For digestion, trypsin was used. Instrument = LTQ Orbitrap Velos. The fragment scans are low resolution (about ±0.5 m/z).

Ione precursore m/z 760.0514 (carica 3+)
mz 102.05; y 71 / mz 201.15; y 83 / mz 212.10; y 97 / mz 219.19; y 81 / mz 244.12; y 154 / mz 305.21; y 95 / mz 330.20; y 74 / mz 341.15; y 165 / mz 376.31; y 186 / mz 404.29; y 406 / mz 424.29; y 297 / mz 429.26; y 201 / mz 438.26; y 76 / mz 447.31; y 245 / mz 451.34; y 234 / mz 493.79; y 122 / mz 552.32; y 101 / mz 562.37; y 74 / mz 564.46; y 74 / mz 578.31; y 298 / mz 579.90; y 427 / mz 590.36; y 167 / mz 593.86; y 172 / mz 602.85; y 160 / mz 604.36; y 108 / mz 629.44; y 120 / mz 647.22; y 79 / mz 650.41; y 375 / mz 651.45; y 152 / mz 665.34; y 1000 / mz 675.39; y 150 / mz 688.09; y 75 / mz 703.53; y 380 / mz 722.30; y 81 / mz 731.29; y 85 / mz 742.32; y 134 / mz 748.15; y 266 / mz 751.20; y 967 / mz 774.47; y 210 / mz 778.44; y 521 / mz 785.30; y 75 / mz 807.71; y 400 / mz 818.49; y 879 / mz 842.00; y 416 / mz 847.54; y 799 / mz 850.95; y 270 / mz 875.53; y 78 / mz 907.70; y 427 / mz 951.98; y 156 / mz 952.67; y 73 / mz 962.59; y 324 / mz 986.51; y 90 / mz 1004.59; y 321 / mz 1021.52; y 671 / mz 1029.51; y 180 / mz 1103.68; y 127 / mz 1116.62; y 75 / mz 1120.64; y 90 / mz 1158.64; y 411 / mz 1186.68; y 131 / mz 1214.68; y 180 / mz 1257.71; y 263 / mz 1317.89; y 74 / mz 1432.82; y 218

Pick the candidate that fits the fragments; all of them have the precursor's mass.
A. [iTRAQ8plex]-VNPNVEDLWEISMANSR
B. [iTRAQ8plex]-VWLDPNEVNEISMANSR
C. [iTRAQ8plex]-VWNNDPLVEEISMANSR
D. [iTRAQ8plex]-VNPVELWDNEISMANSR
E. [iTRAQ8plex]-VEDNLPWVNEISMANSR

[iTRAQ8plex]-VWLDPNEVNEISMANSR, labeled B.

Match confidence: confident, 99%
Fragment annotation: y4 = 447.31, y5 +M = 578.31, y6 +S = 665.34, y7 +I = 778.44, y9 +NE = 1021.52, y10 +V = 1120.64, y13(2+) +PNE = 731.29, b1 +[iTRAQ8plex]-V = 404.29, b2 +W = 590.36, b3 +L = 703.53, b4 +D = 818.49, b6 +PN = 1029.51, b7 +E = 1158.64, b7(2+) = 579.90, b8 +V = 1257.71, b8(2+) = 629.44, b10(2+) +NE = 751.20, b11(2+) +I = 807.71, b12(2+) +S = 850.95, b14(2+) +MA = 951.98, y2-H2O = 244.12, y4-H2O = 429.26, y6-H2O = 647.22, b12-H2O(2+) = 842.00, b13-H2O(2+) = 907.70, a2 = 562.37, a3 = 675.39, y3 or a1 = 376.31